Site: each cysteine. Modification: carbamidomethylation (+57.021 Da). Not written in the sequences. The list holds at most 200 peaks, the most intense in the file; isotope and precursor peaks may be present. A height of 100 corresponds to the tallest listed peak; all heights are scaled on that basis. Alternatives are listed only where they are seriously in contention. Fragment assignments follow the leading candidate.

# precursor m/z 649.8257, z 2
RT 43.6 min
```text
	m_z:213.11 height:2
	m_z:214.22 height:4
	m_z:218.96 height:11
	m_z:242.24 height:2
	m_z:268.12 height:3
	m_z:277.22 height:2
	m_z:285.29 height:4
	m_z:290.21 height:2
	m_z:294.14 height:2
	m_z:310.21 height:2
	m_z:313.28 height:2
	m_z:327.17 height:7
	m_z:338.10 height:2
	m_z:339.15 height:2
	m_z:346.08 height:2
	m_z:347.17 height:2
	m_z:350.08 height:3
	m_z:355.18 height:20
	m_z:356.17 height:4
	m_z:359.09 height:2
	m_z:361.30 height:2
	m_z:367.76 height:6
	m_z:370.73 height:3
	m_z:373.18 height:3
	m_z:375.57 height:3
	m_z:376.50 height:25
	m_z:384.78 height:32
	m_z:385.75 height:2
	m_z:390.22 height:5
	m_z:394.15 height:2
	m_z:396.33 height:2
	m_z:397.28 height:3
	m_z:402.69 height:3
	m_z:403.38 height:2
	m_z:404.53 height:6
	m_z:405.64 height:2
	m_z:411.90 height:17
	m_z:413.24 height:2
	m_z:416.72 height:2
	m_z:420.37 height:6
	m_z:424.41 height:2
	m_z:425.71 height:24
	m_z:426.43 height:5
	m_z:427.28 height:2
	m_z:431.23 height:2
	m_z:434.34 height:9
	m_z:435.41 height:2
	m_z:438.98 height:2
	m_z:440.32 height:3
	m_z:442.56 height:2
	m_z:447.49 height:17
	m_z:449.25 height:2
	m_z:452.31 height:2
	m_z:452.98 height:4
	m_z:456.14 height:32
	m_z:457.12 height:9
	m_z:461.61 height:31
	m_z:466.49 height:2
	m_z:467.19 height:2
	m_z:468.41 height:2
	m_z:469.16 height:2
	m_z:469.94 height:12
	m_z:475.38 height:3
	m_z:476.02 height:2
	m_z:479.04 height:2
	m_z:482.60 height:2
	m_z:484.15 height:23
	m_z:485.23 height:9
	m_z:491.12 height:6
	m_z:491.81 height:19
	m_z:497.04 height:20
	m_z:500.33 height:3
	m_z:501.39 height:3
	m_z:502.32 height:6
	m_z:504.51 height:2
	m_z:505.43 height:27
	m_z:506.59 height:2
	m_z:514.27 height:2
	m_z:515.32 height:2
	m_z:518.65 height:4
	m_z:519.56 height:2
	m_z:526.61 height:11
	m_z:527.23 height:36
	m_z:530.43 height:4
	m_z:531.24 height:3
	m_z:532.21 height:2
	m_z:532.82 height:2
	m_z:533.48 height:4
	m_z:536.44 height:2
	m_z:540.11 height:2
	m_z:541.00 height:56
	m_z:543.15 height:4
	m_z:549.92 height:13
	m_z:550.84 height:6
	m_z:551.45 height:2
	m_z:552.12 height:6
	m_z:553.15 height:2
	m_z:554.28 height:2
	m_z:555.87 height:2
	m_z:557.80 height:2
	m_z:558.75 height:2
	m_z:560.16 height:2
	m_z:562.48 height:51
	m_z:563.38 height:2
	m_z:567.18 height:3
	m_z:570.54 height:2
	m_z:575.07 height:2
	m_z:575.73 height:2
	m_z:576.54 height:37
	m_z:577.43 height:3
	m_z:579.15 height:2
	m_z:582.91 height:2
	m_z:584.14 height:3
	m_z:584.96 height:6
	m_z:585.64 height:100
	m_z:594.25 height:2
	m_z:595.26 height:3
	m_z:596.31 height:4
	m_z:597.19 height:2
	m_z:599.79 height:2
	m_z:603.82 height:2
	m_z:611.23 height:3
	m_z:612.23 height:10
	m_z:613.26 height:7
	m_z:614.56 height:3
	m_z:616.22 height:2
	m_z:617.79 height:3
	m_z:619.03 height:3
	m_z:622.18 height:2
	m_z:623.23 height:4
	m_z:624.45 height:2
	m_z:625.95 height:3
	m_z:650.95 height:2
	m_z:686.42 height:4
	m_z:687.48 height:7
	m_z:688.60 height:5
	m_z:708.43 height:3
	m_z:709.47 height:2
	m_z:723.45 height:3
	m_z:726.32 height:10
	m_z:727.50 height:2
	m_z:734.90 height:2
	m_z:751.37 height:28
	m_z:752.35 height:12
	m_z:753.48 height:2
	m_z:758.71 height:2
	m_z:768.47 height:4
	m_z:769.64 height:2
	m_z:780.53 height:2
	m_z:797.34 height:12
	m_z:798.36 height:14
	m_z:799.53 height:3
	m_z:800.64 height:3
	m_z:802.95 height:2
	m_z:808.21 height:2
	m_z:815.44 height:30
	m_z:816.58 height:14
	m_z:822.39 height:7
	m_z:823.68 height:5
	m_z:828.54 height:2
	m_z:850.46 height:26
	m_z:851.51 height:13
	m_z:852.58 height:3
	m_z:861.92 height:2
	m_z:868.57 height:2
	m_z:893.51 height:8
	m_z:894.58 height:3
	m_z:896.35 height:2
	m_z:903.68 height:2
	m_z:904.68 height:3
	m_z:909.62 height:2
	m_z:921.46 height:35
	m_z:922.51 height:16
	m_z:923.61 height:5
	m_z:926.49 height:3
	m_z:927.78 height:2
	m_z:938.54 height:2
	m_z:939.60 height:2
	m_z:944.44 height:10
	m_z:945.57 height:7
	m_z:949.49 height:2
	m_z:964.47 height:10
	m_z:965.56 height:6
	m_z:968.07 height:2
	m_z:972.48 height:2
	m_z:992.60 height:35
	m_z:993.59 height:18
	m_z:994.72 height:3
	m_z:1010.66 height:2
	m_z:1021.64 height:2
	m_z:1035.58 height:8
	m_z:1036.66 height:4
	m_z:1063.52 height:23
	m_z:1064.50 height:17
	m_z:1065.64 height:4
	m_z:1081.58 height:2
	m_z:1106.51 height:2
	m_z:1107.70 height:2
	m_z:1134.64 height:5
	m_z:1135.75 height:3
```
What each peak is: 218.96 = y2, 687.48 = y7, 815.44 = y8, 944.44 = y9, 355.18 = b3, 484.15 = b4, 612.23 = b5, 768.47 = b6, 384.78 = b6++, 434.34 = b7++, 469.94 = b8++, 505.43 = b9++, 541.00 = b10++, 576.54 = b11++, 797.34 = y8-H2O, 798.36 = y8-NH3, 926.49 = y9-H2O, 338.10 = b3-NH3, 467.19 = b4-NH3, 595.26 = b5-NH3, 751.37 = b6-NH3, 850.46 = b7-NH3, 921.46 = b8-NH3, 1063.52 = b10-NH3, 327.17 = a3, 456.14 = a4, 356.17 = b3 isotope, 485.23 = b4 isotope, 752.35 = b6-NH3 isotope, 769.64 = b6 isotope, 799.53 = y8-NH3 isotope, 816.58 = y8 isotope, 851.51 = b7-NH3 isotope, 922.51 = b8-NH3 isotope, 945.57 = y9 isotope, 1064.50 = b10-NH3 isotope
Plausible peptides: {"[-17.0265]-QSREQRVAAAAE": "very strong"}
Mods: cyclisation to pyroglutamate on the N-terminus
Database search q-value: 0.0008
Source protein: Large ribosomal subunit protein uL30C (rpl701, O60143)
Protein positions: 29-40
Organism: Schizosaccharomyces pombe
Neutral mass: 1297.637 Da
Stretches of unproven order: Q1-R3

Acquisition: Source organism: Schizosaccharomyces pombe OY26. Sample conditions: strain: oy26; material: whole cell lysate; extract: in-gel digest with GluC. Proteins were cut into peptides with Glu-C. Mass spectrometer: LTQ Orbitrap Elite. Fragmentation method: CID. Fragment m/z values are accurate only to about 0.5.